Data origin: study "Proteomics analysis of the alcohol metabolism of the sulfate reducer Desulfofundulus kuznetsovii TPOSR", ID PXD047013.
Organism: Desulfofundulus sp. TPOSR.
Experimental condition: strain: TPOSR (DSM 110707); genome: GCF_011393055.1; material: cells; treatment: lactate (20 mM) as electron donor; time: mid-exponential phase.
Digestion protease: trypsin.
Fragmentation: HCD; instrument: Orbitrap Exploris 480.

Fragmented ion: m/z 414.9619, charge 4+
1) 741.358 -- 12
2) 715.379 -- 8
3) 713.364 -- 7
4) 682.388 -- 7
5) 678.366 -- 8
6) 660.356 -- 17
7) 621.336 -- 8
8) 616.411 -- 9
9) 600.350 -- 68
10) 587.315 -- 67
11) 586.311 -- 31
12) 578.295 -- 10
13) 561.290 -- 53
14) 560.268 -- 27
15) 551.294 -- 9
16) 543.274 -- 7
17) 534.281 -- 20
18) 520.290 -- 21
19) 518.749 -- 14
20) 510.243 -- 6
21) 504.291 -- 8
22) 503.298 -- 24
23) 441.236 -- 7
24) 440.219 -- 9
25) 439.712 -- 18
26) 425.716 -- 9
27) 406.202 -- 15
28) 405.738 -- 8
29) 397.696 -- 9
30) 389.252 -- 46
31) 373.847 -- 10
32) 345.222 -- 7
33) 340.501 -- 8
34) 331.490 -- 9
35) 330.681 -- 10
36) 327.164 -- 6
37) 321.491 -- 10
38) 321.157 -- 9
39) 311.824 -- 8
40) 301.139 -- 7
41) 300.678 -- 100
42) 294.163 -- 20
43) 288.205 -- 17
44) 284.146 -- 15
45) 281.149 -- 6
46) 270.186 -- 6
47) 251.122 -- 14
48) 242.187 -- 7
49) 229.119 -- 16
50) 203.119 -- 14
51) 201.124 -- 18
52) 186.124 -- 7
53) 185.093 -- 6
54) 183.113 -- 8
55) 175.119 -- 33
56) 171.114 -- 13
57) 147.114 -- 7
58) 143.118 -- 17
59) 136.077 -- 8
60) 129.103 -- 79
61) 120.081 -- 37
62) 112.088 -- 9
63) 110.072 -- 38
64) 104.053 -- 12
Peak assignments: y1 at 175.119 | y2 at 288.205 | y3 at 389.252 | y4 at 520.290 | y5 at 621.336 | y6 at 678.366 | y10³⁺ at 406.202 | b2 at 294.163 | b3 at 441.236 | b4 at 578.295 | b5 at 741.358 | b6²⁺ at 439.712 | b7³⁺ at 327.164 | b8²⁺ at 518.749 | y3-H2O²⁺ at 186.124 | y6-H2O at 660.356 | y6-H2O²⁺ at 330.681 | b8-NH3²⁺ at 510.243 | b9-H2O²⁺ at 560.268 | a5 at 713.364 | Imm-M at 104.053 | Imm-H at 110.072 | Imm-R-NH3 at 112.088 | Imm-F at 120.081 | Imm-Y at 136.077
First choice: RHFHYHTGTMTLR, probability 99%
PTMs: none | Error: +4.9 ppm | Matched intensity: 36% | Neutral mass: 1655.818 Da | Order taken from the database: R1-H2